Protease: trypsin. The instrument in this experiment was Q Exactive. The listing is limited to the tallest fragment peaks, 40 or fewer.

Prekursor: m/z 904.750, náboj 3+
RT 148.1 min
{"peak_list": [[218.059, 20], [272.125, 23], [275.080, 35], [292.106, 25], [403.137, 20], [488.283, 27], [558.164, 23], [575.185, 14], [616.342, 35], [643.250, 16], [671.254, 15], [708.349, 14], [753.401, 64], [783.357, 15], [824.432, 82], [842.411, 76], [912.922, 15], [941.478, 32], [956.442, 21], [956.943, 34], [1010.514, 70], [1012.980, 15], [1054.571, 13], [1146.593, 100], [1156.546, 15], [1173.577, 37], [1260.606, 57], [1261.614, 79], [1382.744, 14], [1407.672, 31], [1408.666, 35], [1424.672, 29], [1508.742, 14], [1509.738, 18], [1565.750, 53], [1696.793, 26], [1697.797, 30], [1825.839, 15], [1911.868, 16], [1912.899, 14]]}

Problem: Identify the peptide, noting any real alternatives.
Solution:
1. C(+57.02)GGQGDLLSGAMGTFSYWAHQAIER (firm)

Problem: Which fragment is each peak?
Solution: 488.283 (y4); 616.342 (y5); 753.401 (y6); 824.432 (y7); 1010.514 (y8); 1173.577 (y9); 1260.606 (y10); 1407.672 (y11); 1508.742 (y12); 1565.750 (y13); 1696.793 (y14); 912.922 (y16++); 1911.868 (y17); 956.442 (y17++); 1012.980 (y18++); 218.059 (b2); 275.080 (b3); 403.137 (b4); 575.185 (b6); 1156.546 (y9-NH3); 558.164 (b6-NH3); 671.254 (b7-NH3); 783.357 (b8-H2O); 956.943 (y17++ M+1); 1261.614 (y10 M+1); 1408.666 (y11 M+1); 1509.738 (y12 M+1); 1697.797 (y14 M+1)

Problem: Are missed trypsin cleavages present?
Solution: Missed sites: 0.

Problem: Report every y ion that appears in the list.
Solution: y4, y5, y6, y7, y8, y9, y10, y11, y12, y13, y14, y16, y17 and y18.

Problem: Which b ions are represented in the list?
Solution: b2, b3, b4 and b6.

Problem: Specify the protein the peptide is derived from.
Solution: ATP-dependent (S)-NAD(P)H-hydrate dehydratase (MEDL_22262, A0A8S3RT37), residues 257 to 281.